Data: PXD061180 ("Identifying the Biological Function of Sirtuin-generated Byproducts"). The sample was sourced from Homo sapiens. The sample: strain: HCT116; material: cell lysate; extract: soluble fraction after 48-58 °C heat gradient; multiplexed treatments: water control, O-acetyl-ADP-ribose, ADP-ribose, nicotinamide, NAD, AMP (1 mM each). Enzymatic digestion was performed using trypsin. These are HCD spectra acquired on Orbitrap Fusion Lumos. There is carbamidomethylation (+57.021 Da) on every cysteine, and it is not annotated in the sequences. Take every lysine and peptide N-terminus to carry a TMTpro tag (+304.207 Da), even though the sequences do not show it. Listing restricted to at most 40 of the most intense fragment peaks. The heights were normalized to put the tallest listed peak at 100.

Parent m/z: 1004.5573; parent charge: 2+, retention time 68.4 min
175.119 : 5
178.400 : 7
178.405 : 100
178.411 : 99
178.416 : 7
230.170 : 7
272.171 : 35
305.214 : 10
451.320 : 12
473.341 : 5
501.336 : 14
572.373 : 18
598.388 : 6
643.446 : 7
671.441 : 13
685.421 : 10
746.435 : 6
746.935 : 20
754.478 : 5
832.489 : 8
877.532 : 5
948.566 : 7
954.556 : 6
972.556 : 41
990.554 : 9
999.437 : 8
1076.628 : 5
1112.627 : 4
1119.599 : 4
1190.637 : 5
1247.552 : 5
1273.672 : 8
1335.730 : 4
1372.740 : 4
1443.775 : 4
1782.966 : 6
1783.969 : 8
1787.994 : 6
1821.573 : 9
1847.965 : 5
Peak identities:
y1 451.32
y2 598.39
y3 685.42
y4 832.49
y6 990.55
y7 1119.60
y8 1190.64
b2 501.34
b3 572.37
b4 671.44
y6-H2O 972.56
y9-CH4SO 1273.67
y10-CH4SO 1372.74
y11-CH4SO 1443.78
b5-CH4SO 754.48
b7-CH4SO 954.56
b9-CH4SO 1112.63
a2 473.34
a4 643.45
cleaved tag 305.21
Putative peptide: PVAVM(ox)AESAFSFK (0.99)
Mods: oxidation on M5 | Chemical formula: C80[13C]14H148N16[15N]4O25S | Precursor mass error: +0.2 ppm | From protein: COP9 signalosome complex subunit 8 (COPS8, Q99627) | Measured neutral mass: 2007.100 Da | Order taken from the database: P1-V2, S8-A9